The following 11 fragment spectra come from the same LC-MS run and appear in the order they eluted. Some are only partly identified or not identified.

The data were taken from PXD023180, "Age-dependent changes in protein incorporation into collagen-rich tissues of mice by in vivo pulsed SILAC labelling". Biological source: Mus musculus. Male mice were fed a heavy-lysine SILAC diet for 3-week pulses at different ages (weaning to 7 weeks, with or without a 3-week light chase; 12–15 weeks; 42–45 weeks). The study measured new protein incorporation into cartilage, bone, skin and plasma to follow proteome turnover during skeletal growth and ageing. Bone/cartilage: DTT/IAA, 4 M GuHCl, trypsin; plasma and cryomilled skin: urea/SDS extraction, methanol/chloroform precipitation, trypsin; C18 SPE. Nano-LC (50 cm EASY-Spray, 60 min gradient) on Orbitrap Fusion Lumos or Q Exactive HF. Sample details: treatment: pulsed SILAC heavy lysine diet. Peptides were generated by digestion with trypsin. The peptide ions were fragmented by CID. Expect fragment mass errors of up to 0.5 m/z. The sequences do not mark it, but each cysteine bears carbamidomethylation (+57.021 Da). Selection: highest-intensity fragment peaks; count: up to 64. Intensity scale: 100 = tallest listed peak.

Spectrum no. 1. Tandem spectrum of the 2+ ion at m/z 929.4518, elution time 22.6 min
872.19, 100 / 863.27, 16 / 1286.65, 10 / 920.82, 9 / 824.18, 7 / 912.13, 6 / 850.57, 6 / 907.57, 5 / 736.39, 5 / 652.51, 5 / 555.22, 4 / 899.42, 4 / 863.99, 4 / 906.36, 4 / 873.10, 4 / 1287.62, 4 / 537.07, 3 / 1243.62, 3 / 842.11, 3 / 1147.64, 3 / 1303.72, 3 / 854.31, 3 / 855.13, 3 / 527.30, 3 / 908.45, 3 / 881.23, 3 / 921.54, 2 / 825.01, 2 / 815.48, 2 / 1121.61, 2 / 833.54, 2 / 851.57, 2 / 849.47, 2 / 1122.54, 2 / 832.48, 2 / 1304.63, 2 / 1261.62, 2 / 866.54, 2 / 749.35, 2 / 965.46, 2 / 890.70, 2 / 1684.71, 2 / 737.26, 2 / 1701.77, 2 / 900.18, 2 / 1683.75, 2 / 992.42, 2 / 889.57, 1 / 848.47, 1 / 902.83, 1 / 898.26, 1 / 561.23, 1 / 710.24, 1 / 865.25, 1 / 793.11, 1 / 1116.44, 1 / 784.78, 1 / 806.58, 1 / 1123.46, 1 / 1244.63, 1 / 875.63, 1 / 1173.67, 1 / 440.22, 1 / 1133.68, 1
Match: DGTSGHP(+15.99)GPIGPP(+15.99)GPRGNR (very low, 25%); else DGTSGHP(+15.99)GPIGP(+15.99)PGPRGNR (very low, 5%); else DGTSGHP(+15.99)GPIGPPGP(+15.99)RGNR (very low, 5%); else something else (moderate, 65%)
Ions assigned for the leading candidate:
a_6: 527.30
b_6-18: 537.07
b_6: 555.22
y_13^2: 652.51
y_8-17: 849.47
y_18-18^2: 863.27
y_18^2: 872.19
y_9-17: 906.36
y_13-17: 1286.65
y_13-17+i: 1287.62
y_13: 1303.72
y_13+i: 1304.63

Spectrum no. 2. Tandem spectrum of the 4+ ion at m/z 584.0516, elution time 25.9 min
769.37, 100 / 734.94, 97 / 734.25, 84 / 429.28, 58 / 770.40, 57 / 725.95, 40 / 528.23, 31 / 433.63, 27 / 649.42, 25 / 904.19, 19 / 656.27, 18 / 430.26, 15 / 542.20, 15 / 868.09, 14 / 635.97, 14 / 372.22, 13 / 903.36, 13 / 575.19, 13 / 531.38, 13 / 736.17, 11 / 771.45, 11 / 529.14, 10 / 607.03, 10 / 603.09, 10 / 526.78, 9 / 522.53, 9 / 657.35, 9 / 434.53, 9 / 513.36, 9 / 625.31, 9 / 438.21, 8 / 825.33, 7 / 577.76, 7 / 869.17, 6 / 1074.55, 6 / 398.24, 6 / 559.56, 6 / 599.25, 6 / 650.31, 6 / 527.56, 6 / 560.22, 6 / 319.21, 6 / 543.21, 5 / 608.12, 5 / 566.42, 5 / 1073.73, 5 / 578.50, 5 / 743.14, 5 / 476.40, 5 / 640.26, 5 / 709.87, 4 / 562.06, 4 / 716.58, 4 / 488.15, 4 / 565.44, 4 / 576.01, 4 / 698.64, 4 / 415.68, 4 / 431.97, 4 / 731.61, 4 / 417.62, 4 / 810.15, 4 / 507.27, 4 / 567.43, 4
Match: GTAGEP(+15.99)GKAGERGLP(+15.99)GPP(+15.99)GAVGPAGK (low, 45%); else something else (low, 55%)
Ions assigned:
y_4: 372.22
y_5: 429.28
y_5+i: 430.26
y_10^2 or b_14^3: 433.63
b_17^3: 522.53
y_6: 528.23
y_13^2: 575.19
y_7: 599.25
b_21^3: 635.97
b_14^2: 649.42
y_8: 656.27
y_8+i: 657.35
b_16^2: 734.25
y_9: 769.37
y_9+i: 770.40
b_10-17: 825.33
b_19^2: 868.09
b_20^2 or y_20^2: 903.36

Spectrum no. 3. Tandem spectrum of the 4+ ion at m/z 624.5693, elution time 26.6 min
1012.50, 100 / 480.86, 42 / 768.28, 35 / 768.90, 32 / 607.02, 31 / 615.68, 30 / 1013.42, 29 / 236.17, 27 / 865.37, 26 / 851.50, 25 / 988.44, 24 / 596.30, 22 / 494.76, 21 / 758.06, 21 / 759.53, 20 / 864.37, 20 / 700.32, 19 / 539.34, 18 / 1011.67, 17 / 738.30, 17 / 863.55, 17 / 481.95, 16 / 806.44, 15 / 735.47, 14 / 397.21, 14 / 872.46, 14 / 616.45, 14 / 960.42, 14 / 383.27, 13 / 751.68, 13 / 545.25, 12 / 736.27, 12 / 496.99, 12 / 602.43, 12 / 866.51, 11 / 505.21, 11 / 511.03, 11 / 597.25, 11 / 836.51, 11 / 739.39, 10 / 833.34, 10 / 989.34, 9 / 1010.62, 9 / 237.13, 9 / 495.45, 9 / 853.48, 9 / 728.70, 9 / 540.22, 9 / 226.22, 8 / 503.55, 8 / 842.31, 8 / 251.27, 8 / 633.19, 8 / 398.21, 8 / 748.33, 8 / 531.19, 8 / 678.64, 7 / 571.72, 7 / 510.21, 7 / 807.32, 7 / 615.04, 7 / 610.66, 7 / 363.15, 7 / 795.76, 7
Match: not identified

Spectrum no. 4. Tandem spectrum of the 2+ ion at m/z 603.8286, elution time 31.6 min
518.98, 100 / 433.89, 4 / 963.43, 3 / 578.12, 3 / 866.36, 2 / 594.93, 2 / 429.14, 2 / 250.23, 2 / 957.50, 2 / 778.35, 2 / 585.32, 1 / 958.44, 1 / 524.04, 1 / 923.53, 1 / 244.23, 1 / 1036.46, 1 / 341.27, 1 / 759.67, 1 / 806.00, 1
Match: GLP(+15.99)GPP(+15.99)GAVGPAGK (very low, 35%); else something else (moderate, 65%)
Ions assigned:
y_5: 429.14
y_10^2: 433.89
y_12^2: 518.98
p-18^2: 594.93
b_9: 778.35
y_10: 866.36

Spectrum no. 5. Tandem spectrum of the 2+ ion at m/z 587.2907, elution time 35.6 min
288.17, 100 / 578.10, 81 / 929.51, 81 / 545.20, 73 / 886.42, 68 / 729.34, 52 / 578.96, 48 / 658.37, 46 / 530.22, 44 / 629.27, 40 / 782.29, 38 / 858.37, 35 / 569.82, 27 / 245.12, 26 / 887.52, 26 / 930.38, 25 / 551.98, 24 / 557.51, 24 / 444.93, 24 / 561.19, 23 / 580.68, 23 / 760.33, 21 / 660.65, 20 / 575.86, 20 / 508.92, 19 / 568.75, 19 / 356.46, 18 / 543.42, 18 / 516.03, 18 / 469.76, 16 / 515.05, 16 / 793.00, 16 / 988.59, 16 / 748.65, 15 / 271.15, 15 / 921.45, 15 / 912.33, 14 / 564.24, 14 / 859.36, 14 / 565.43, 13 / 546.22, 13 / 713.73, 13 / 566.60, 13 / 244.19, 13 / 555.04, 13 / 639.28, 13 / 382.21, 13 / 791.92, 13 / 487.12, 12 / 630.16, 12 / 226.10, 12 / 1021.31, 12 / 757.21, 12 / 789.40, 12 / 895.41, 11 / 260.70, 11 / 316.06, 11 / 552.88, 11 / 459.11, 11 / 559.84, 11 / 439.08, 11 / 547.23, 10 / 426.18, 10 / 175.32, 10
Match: DEAEALYQTK(+6.02) (very high, 99%)
PTMs: a heavy SILAC label on K10 | Precursor mass error: +1.0 ppm | Protein: Keratin, type II cytoskeletal 1b (Krt77, Q6IFZ6)
Ions assigned:
b_2: 245.12
a_3: 288.17
b_3: 316.06
y_3: 382.21
b_4: 444.93
b_5: 516.03
y_9^2: 530.22
y_4: 545.20
y_4+i: 546.22
p-18^2: 578.10
b_6: 629.27
b_6+i: 630.16
y_5: 658.37
y_6: 729.34
y_7: 858.37
y_7+i: 859.36
y_8: 929.51
y_8+i: 930.38
b_9: 1021.31

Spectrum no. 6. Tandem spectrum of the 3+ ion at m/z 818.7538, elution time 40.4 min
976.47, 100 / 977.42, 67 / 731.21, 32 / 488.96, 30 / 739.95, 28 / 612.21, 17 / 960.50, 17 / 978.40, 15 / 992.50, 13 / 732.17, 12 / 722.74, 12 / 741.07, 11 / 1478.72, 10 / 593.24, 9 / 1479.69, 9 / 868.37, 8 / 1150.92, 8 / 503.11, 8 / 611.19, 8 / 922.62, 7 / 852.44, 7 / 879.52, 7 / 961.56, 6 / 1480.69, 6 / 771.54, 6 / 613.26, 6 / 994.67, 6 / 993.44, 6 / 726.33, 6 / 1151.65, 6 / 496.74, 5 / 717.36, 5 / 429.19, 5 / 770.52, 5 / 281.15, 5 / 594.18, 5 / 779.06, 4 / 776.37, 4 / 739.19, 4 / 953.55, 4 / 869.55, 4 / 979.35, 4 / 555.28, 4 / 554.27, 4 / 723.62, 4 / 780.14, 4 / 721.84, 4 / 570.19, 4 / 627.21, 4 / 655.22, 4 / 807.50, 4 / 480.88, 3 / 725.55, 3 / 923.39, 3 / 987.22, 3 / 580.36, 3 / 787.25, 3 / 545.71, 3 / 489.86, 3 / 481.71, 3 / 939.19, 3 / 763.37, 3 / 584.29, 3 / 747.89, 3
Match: GPPGSAGSP(+15.99)GKDGLNGLPGPIGP(+15.99)P(+15.99)GPR (very low, 20%); else GPPGSAGSP(+15.99)GKDGLNGLPGPIGPP(+15.99)GP(+15.99)R (very low, 20%); else something else (low, 60%)
Ions assigned for the leading candidate:
a_4: 281.15
y_10^2: 488.96
y_5: 555.28
b_8-18: 593.24
b_8: 611.19
y_6: 612.21
y_6+i: 613.26
b_17-18^2 or b_17-17^2: 731.21
b_17^2: 739.95
b_10-18: 763.37
y_9: 879.52
y_10: 976.47
y_10+i: 977.42
y_21^2: 994.67
y_25^2: 1150.92
b_17: 1478.72
b_17+i: 1479.69

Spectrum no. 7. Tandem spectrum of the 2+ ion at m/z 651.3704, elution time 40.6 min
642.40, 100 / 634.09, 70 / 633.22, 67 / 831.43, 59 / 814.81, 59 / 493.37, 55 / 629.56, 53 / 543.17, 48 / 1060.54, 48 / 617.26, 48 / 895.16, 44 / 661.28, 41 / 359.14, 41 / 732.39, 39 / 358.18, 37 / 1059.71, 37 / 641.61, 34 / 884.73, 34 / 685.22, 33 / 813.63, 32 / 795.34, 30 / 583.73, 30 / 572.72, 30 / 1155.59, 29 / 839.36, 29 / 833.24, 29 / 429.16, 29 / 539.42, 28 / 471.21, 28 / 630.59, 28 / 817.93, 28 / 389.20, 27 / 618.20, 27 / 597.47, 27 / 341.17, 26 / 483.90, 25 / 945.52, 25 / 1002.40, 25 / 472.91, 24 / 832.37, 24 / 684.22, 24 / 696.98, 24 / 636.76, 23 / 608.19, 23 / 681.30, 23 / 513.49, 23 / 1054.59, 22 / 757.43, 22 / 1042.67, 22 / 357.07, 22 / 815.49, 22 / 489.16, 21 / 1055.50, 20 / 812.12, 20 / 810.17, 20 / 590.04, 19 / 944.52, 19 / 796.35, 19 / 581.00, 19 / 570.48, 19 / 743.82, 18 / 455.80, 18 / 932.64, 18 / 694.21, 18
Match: LQ(+0.98)DLVDKLQTK (high, 95%)
PTMs: deamidation on Q2 | Precursor mass error: +1.9 ppm | Protein: Myosin-4 (Myh4, Q5SX39)
Ions assigned:
b_3-17: 341.17
b_3: 358.18
b_4: 471.21
y_8^2: 472.91
y_4: 489.16
b_5: 570.48
y_5: 617.26
p-18^2: 642.40
b_6: 685.22
y_6: 732.39
y_7: 831.43
y_7+i: 832.37
y_8: 944.52
b_9: 1054.59
y_9: 1059.71
b_10: 1155.59

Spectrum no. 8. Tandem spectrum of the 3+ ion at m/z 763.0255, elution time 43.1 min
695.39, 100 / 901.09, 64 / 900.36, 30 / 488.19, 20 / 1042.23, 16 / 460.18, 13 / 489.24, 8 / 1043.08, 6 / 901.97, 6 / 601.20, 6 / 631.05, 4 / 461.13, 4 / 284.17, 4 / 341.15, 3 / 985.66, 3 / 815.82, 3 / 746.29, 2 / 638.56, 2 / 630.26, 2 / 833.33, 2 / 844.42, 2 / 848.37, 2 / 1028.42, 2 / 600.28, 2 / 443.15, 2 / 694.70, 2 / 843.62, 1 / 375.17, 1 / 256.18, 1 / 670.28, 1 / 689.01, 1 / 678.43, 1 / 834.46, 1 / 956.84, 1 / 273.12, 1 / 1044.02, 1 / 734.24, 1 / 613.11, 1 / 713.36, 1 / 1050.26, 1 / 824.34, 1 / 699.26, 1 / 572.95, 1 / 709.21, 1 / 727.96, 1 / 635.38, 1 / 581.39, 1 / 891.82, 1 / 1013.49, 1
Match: no confident match

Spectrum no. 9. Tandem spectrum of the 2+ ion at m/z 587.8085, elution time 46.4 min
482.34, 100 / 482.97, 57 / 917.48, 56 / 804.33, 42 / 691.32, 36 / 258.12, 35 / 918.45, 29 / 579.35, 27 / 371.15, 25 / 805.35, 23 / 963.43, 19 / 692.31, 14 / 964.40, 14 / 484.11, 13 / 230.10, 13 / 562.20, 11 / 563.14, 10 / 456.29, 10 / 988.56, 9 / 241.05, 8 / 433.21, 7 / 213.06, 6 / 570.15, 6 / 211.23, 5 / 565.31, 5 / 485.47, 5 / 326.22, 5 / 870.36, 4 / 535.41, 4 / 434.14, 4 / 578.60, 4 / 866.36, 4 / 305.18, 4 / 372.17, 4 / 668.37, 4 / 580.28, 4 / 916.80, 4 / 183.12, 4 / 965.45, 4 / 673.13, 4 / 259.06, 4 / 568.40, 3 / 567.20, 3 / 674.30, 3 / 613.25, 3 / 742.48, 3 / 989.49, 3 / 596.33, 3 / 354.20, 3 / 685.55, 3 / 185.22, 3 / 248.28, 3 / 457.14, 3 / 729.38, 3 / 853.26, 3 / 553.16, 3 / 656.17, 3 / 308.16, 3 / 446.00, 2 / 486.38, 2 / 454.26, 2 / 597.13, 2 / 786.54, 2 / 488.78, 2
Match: WALLQ(+0.98)EQGTK (very high, 99%)
PTMs: deamidation on Q5 | Precursor mass error: -0.5 ppm
Ions assigned:
a_2 or y_2-18: 230.10
b_2-17: 241.05
y_2: 248.28
b_2: 258.12
y_3: 305.18
b_3: 371.15
b_3+i: 372.17
y_4: 433.21
a_4: 456.29
y_5: 562.20
b_5-17: 596.33
b_5: 613.25
y_6: 691.32
y_6+i: 692.31
b_6: 742.48
y_7: 804.33
y_7+i: 805.35
b_7: 870.36
y_8: 917.48
y_8+i: 918.45
y_9: 988.56
y_9+i: 989.49

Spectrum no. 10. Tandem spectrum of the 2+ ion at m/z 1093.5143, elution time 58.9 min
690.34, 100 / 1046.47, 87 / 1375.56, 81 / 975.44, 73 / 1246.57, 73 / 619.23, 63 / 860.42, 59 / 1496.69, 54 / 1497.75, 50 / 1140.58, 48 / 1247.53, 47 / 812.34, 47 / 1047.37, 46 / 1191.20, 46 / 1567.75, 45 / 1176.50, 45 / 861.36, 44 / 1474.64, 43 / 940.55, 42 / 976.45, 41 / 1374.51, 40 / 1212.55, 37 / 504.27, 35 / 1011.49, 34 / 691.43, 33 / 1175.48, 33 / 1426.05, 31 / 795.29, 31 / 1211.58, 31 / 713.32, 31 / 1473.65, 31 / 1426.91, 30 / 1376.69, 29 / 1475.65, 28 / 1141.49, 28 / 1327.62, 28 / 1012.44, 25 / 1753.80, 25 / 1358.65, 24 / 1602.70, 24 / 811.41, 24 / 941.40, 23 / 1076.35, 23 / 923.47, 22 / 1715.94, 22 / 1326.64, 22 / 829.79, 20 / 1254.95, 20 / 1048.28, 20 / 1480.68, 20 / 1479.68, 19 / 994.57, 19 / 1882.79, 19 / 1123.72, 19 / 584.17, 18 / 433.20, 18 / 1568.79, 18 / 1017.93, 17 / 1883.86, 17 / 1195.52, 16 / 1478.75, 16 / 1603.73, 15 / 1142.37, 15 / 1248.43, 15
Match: NDLQLQ(+0.98)VQAEADGLADAEER (moderate, 70%); else NDLQLQVQ(+0.98)AEADGLADAEER (very low, 20%); else N(+0.98)DLQLQVQAEADGLADAEER (very low, 5%)
Protein: Myosin-4 (Myh4, Q5SX39)
Ions assigned for the leading candidate:
y_3: 433.20
y_4: 504.27
b_5: 584.17
y_5: 619.23
y_6: 690.34
y_6+i: 691.43
b_6: 713.32
b_7-17: 795.29
b_7: 812.34
y_8: 860.42
b_8-17: 923.47
b_8: 940.55
b_8+i: 941.40
y_9: 975.44
y_9+i: 976.45
b_9-17: 994.57
b_9: 1011.49
b_9+i: 1012.44
y_10: 1046.47
y_10+i: 1047.37
b_10: 1140.58
b_10+i: 1141.49
y_11: 1175.48
b_11: 1211.58
y_12: 1246.57
y_12+i: 1247.53
b_12: 1326.64
y_13: 1374.51
y_14: 1473.65
b_14-18: 1478.75
b_14-17: 1479.68
b_14-17+i: 1480.68
b_14: 1496.69
b_14+i: 1497.75
b_15: 1567.75
b_15+i: 1568.79
y_15: 1602.70
y_15+i: 1603.73
y_16: 1715.94
b_17: 1753.80
b_18: 1882.79
b_18+i: 1883.86

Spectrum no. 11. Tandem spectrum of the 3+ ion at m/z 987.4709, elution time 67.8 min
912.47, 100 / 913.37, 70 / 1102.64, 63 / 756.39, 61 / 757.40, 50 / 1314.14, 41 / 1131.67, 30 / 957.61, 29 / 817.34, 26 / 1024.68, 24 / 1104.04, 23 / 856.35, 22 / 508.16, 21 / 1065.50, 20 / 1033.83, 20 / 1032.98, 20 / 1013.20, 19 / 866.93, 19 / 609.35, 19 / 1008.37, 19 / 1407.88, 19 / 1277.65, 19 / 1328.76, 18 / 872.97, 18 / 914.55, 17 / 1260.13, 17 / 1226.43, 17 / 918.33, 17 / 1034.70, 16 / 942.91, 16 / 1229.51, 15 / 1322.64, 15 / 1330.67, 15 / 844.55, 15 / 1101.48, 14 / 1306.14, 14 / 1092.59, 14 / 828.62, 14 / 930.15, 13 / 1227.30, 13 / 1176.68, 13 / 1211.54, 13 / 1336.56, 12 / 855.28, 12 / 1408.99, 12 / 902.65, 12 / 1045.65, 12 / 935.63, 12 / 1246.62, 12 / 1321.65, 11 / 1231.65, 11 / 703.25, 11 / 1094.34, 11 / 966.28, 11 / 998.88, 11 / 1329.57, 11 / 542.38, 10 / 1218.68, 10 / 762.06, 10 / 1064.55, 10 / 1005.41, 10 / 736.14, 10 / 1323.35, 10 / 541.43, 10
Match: DPTN(+0.98)IKWGEAGAEYVVESTGVFTTMEK (low, 55%); else DPTNIKWGEAGAEYVVESTGVFTTMEK isolated at M+1 (very low, 30%); else something else (very low, 15%)
Ions assigned for the leading candidate:
y_4: 508.16
y_5: 609.35
y_6: 756.39
y_7: 855.28
b_7: 856.35
y_8: 912.47
y_19^2: 1024.68
b_21^2: 1102.64
b_22^2: 1176.68
y_11-18: 1211.54
y_11: 1229.51
b_24^2: 1277.65
y_12: 1328.76
y_12+i: 1329.57
b_26^2: 1407.88